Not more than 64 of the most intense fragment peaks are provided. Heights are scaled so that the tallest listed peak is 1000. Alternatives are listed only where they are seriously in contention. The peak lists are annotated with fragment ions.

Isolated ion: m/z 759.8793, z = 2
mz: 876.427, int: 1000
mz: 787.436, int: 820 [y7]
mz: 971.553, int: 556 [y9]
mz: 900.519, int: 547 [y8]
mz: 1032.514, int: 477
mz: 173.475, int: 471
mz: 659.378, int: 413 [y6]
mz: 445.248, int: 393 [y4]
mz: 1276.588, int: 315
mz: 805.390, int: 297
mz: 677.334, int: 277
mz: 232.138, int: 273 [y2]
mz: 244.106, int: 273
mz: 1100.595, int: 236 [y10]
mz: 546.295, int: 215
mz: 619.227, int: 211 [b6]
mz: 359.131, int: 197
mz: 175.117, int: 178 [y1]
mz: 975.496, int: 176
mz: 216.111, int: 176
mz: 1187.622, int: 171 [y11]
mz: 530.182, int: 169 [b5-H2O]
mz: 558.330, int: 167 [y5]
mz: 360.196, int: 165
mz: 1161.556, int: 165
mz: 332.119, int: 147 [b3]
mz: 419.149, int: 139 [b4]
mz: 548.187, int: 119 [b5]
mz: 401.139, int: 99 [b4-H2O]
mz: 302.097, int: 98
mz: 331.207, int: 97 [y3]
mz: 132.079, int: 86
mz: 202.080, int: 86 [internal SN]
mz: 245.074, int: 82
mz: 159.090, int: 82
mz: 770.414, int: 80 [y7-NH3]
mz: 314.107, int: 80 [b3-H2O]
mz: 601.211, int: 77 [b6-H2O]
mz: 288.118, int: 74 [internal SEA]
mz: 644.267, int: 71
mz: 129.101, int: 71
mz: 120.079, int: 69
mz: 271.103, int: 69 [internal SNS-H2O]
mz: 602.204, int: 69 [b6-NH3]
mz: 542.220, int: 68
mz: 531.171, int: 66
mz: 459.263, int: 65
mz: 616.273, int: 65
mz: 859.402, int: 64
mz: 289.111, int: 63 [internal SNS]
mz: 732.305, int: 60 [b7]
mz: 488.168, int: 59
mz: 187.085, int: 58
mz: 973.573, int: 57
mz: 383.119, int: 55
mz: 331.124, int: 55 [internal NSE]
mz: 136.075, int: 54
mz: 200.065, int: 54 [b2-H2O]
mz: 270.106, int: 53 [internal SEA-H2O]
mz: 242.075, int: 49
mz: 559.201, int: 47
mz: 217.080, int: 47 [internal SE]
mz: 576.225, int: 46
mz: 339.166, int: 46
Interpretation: [Carbamyl]-SSNSEAIQTINVGR (0.85)
Modifications: carbamylation on the N-terminus
Formula: C60H103N21O25
Monoisotopic mass: 1517.7434 Da
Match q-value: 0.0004
Neutral mass: 1517.744 Da
Residues the ladder does not order: S1-N3

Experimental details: The sample comes from Labeo rohita. Conditions of this sample: material: intestine tissue; treatment: vehicle (PBS injection); time: 48 hours post infection. Digestion was done with trypsin. Acquired on Orbitrap Fusion with HCD.